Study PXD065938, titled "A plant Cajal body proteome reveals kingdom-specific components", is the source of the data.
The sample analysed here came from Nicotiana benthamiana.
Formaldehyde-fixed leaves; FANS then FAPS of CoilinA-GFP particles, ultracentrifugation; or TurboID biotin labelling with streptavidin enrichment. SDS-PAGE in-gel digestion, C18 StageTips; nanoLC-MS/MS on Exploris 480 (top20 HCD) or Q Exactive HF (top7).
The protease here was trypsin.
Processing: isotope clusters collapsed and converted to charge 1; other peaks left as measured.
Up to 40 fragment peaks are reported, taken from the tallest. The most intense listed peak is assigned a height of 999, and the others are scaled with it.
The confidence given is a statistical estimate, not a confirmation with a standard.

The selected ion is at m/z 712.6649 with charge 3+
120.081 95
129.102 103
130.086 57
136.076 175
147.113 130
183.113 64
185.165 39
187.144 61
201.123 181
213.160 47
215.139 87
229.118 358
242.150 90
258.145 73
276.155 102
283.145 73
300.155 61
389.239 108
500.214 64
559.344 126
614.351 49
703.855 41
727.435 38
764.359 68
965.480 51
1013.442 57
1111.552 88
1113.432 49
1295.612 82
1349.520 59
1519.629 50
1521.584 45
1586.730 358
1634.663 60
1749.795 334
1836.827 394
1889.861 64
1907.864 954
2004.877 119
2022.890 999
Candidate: IDASYYGYRDEEDGILEK
P(correct): 99%
Modified residues: none
Monoisotopic mass: 2134.9695 Da
Intensity explained: 79%
Bond coverage: 10 of 17
Neutral mass: 2134.973 Da
Order taken from the database: Y6-D13
Ions assigned: {"2022.890": "y17", "1907.864": "y16", "1836.827": "y15", "1586.730": "y13", "229.118": "b2", "1749.795": "y14", "201.123": "a2", "136.076": "immonium Y", "147.113": "y1", "559.344": "y5", "2004.877": "y17-H2O", "389.239": "y3", "129.102": "y1-H2O", "276.155": "y2", "258.145": "y2-H2O", "1889.861": "y16-H2O", "300.155": "b3", "1634.663": "b14", "130.086": "y1-NH3"}